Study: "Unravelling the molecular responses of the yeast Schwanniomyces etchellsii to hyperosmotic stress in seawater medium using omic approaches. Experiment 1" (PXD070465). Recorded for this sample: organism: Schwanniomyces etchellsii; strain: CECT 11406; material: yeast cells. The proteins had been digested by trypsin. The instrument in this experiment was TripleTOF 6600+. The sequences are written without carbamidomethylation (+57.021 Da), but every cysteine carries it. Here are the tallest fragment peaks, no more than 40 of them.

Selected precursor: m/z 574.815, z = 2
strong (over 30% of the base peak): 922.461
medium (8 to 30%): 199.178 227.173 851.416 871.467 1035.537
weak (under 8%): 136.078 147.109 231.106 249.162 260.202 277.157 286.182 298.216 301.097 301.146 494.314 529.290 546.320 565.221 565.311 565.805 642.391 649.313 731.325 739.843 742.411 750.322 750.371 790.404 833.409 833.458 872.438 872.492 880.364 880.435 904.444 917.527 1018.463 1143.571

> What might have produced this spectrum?
ILATTEMEIK (99%)

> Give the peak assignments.
922.461 → y8
851.416 → y7
199.178 → a2
227.173 → b2
1035.537 → y9
298.216 → b3
565.805 → prec-H2O 2+
649.313 → y5
750.371 → y6
904.444 → y8-H2O
260.202 → y2
833.409 → y7-H2O

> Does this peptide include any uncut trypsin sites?
Missed sites: 0.

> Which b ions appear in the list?
b2 and b3.